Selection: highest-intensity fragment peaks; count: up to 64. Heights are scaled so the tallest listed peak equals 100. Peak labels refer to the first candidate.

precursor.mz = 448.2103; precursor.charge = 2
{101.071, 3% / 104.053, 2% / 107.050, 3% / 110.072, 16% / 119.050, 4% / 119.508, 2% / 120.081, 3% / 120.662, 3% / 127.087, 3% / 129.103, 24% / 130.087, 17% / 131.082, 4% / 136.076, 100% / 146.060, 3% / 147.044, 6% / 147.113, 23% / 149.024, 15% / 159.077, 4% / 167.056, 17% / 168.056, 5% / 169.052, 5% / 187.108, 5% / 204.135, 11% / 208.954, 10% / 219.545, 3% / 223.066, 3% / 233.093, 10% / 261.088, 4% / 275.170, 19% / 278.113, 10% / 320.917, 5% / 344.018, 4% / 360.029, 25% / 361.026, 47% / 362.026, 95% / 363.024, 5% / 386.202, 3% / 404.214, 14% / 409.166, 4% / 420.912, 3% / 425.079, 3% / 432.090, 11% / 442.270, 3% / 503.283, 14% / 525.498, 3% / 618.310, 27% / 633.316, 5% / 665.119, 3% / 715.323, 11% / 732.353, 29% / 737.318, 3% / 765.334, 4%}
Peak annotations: 136.08 -> immonium Y, 732.35 -> y_7, 618.31 -> y_6, 129.10 -> y_1-H2O, 147.11 -> y_1, 275.17 -> y_3, 130.09 -> y_1-NH3, 503.28 -> y_5, 404.21 -> y_4, 715.32 -> y_7-NH3, 204.14 -> y_2, 278.11 -> b_2, 187.11 -> y_2-NH3, 261.09 -> b_2-NH3, 386.20 -> y_4-H2O
Leading candidate: YNN[+0.9840]VEAGK 0.99
Mods: deamidation on N3; Organism: Homo sapiens; Observed mass: 894.406 Da; Residues the ladder does not order: none

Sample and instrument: organism=Homo sapiens. Sample details: method: Q Exactive, LC-MS/MS. Protein cleavage by trypsin. MS/MS fragmentation: HCD.